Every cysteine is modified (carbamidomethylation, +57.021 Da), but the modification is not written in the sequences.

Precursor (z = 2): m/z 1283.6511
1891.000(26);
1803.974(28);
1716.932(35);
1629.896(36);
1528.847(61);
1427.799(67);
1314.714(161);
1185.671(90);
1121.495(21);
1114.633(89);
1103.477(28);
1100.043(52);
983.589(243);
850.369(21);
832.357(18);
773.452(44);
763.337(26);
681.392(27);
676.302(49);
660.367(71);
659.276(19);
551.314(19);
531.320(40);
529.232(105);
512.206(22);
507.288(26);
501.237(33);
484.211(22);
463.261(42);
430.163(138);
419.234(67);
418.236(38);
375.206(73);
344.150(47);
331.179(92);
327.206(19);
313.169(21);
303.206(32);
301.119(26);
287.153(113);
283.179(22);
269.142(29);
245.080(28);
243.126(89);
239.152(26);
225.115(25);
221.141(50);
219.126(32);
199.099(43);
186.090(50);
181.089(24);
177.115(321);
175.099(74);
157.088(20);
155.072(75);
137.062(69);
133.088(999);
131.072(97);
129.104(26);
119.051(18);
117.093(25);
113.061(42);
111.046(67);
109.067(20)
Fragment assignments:
| m/z | ion |
|---|---|
| 303.21 | y3 +GVK |
| 418.24 | y4 +D |
| 531.32 | y5 +I |
| 660.37 | y6 +E |
| 773.45 | y7 +I |
| 983.59 | y9 +PI |
| 1114.63 | y10 +M |
| 1185.67 | y11 +A |
| 1314.71 | y12 +E |
| 1427.80 | y13 +I |
| 1528.85 | y14 +T |
| 1629.90 | y15 +T |
| 1716.93 | y16 +S |
| 1803.97 | y17 +S |
| 1891.00 | y18 +S |
| 186.09 | b2 +NA |
| 301.12 | b3 +D |
| 430.16 | b4 +E |
| 529.23 | b5 +V |
| 676.30 | b6 +F |
| 763.34 | b7 +S |
| 850.37 | b8 +S |
| 129.10 | y1-H2O |
| 512.21 | b5-NH3 |
| 659.28 | b6-NH3 |
| 832.36 | b8-H2O |
| 1121.50 | b11-H2O |
| 501.24 | a5 |
| 344.15 | int DEV |
| 681.39 | int PIIEID |
Peptide call: NADEVFSSSTTIEAMPIIEIDGVK - 0.99
Formula: C111H180N26O41S; Calculated mass: 2565.2520 Da; Share of listed intensity explained: 38%; Bond coverage: 19 of 23; Taxon: Carnobacterium divergens; Measured neutral mass: 2565.288 Da; Residues whose order the peaks leave open: N1-A2, P16-I17, G22-K24

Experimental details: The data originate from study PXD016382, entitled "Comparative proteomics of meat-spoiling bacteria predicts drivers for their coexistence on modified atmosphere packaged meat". Sample conditions: material: bacterial cells; medium: meat simulation medium; time: exponential growth phase. Digestion enzyme: trypsin. Precursors were fragmented using HCD; instrument: Q Exactive HF-X.